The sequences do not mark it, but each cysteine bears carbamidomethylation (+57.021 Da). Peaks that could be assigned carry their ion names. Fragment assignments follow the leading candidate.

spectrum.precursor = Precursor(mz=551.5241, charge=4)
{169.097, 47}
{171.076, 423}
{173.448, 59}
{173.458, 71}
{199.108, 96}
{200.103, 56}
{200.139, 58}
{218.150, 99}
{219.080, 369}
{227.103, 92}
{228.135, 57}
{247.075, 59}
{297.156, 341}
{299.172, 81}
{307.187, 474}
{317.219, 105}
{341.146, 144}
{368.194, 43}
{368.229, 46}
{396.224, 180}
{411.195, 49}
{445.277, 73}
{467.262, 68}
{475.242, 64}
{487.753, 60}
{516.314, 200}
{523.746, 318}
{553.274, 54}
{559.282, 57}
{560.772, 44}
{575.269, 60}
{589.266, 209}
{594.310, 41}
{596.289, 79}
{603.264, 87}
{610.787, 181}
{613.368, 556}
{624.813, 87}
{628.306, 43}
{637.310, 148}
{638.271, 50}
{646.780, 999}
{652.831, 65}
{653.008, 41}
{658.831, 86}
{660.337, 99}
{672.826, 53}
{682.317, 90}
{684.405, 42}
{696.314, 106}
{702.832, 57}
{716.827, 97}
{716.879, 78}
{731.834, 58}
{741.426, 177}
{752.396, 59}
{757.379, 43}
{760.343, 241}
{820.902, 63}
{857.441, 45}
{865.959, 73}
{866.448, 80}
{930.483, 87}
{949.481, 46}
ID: not identified
Measured neutral mass: 2202.067 Da

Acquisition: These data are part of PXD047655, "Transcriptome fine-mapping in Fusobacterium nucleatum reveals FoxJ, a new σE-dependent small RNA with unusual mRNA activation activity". The sample material stems from Fusobacterium nucleatum subsp. nucleatum ATCC 23726. The sample: strain: ATCC 23726; material: cells; genome: NZ_CP028109.1. The digest was prepared with trypsin. Instrument: Orbitrap Fusion, HCD.